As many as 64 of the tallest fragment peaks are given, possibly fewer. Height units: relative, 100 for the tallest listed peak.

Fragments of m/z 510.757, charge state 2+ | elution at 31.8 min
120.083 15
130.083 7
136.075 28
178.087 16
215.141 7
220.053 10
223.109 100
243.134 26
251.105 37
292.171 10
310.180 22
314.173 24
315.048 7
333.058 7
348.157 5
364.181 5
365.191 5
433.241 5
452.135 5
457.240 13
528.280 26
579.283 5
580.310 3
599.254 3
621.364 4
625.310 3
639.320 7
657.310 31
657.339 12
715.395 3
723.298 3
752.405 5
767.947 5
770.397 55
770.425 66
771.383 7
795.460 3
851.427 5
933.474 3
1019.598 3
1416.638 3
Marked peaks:
* 310.180 = y2
* 457.240 = y3
* 528.280 = y4
* 770.397 = y6
* 933.474 = y7
* 251.105 = b2
* 364.181 = b3
* 639.320 = y5-H2O
* 752.405 = y6-H2O
* 223.109 = a2
* 243.134 = LE internal
* 348.157 = EAF internal
* 120.083 = immonium F
* 136.075 = immonium Y
Peptide call: SYLEAFYK
Confidence: 0.99
Modifications: none; Molecular formula: C50H69N9O14; Cleavages seen: 6 of 7; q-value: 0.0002; Species: Mus musculus; Order not shown by the fragments: Y7-K8

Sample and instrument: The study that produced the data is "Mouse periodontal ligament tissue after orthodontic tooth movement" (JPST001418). Sample origin: Mus musculus. Experimental condition: strain: C57BL/6J; material: periodontal ligament, mesial side (compression); treatment: orthodontic tooth movement (Ni-Ti coil spring, 25 gf); time: 14 days. Proteolysis was carried out with trypsin. Source instrument: TripleTOF 5600.